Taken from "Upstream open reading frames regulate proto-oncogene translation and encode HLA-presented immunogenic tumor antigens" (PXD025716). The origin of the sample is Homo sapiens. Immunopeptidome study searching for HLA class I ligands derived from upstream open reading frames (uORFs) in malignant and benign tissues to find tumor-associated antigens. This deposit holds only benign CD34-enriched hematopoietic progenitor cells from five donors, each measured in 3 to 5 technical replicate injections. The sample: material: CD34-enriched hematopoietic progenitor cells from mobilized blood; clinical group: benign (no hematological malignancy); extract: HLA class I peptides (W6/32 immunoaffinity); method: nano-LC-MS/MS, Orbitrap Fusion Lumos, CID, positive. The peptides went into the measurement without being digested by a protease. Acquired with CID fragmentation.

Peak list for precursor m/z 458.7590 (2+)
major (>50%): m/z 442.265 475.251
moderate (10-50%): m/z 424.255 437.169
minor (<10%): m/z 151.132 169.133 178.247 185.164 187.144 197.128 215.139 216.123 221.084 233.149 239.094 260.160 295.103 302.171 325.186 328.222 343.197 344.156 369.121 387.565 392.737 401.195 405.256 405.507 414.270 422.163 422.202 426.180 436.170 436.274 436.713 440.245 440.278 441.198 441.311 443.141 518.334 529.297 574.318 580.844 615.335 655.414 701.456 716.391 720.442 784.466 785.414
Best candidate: SLAAVSQQL, 99%
Formula: C39H69N11O14
Calculated monoisotopic mass: 915.5025 Da
Intensity explained: 67%
Bond coverage: 6 of 8
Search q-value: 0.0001
Protein: Talin-1 (TLN1, Q9Y490)
Residues: 1679-1687
Neutral mass: 915.503 Da
Order not fixed by the main ion series: S1-L2
Assignments:
- 260.160: y2 +QL
- 475.251: y4 +SQ
- 574.318: y5 +V
- 716.391: y7 +AA
- 343.197: b4
- 442.265: b5 +V
- 529.297: b6 +S
- 785.414: b8 +QQ
- 325.186: b4-H2O
- 424.255: b5-H2O
- 414.270: a5
- 344.156: internal SQQ